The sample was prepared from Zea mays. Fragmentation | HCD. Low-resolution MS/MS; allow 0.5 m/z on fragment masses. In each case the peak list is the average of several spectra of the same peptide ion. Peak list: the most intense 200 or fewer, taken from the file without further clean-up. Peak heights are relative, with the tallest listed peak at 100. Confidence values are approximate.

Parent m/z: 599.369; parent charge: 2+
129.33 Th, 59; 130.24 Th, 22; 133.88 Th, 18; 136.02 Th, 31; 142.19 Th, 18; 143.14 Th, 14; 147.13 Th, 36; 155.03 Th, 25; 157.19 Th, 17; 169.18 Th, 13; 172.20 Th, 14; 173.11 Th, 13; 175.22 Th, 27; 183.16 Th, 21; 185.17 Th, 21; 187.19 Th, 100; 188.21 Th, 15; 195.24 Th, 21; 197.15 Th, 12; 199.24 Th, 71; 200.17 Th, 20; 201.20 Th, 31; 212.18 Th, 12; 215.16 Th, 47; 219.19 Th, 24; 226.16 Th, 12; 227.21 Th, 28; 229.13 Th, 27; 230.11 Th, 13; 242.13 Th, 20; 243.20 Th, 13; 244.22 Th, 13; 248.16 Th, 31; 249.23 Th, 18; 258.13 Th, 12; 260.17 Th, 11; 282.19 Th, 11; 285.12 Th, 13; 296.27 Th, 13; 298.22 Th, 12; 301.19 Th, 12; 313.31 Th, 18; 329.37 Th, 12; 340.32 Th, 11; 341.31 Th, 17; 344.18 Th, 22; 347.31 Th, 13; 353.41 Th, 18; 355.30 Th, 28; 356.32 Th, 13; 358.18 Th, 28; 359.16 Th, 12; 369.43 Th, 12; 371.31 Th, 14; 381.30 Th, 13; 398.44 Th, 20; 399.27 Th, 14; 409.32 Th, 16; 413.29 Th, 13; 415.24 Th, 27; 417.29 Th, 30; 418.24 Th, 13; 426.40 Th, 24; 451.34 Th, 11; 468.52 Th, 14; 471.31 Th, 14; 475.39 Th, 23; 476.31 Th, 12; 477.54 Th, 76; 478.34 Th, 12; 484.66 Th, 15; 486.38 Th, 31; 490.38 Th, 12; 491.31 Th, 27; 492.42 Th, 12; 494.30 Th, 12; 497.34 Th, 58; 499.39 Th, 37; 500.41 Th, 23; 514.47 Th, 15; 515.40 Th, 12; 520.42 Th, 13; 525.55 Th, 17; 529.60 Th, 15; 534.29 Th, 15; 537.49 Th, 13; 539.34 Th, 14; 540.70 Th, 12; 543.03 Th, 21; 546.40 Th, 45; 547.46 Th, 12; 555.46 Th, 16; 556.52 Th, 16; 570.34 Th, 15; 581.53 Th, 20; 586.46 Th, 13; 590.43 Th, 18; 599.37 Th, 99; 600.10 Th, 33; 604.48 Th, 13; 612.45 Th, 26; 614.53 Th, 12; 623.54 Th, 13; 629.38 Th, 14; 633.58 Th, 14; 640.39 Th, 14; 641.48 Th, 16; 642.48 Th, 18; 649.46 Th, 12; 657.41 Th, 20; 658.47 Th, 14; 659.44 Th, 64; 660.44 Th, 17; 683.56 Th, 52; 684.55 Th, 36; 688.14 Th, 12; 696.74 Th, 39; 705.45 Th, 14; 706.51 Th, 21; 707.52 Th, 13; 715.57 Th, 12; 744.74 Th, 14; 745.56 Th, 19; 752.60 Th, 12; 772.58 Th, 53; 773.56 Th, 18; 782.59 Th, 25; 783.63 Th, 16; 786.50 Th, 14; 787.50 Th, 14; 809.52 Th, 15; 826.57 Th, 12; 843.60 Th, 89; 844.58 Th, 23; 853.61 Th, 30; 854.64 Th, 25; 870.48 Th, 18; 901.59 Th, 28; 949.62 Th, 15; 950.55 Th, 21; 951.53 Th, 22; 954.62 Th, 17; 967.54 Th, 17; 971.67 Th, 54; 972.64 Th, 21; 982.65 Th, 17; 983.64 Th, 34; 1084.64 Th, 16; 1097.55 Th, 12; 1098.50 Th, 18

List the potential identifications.
LLQALIENRK, confident

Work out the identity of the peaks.
147.13 = y1; 199.24 = a2; 227.21 = b2; 355.30 = b3; 409.32 = b4-NH3; 417.29 = y3; 426.40 = b4; 486.38 = y8++; 546.40 = y4; 547.46 = y4 iso1; 590.43 = parent-H2O++; 659.44 = y5; 660.44 = y5 iso1; 772.58 = y6; 773.56 = y6 iso1; 843.60 = y7; 844.58 = y7 iso1; 971.67 = y8; 972.64 = y8 iso1; 1084.64 = y9

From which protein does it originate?
Lon protease homolog, mitochondrial (LON2, P93648), residues 114 to 123.

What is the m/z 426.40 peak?
You are looking at b4 at m/z 426.40, which corresponds to the first 4 residues (LLQA), charge 1+.

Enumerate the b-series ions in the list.
b2, b3 and b4.

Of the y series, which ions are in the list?
y1, y3, y4, y5, y6, y7, y8 and y9.